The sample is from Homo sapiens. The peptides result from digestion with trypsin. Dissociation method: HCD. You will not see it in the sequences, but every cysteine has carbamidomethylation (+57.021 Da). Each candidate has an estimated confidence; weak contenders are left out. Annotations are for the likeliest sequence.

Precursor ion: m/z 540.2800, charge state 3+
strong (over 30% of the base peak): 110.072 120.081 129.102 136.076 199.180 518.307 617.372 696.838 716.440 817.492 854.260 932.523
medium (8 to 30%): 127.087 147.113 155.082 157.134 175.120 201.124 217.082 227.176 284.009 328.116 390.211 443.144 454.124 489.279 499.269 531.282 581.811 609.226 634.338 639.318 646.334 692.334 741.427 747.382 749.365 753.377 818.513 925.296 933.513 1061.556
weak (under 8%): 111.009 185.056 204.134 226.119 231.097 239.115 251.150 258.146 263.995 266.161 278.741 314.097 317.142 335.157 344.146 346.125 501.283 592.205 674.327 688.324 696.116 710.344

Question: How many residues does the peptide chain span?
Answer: Length: 14 residues.

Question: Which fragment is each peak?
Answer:
147.113	y1
518.307	y4
617.372	y5
716.440	y6
817.492	y7
932.523	y8
1061.556	y9
531.282	y9^2+
581.811	y10^2+
639.318	y11^2+
696.838	y12^2+
753.377	y13^2+
227.176	b2
129.102	y1-18
501.283	y4-17
688.324	y12-17^2+
199.180	a2
201.124	int(TV)
217.082	int(DT)
231.097	int(TE)
328.116	int(DTE-18)
344.146	int(LDD)
346.125	int(DTE)

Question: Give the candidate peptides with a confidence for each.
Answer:
1) ILDDTEDTVVSQRK (prob. 0.99)

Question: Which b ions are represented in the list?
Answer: b2.

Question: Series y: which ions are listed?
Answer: y1, y4, y5, y6, y7, y8, y9, y10, y11, y12 and y13.

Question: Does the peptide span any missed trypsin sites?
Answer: The peptide has 1, after R13.

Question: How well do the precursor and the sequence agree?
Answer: The calculated value is m/z 540.2809, and the resulting error is -1.7 ppm.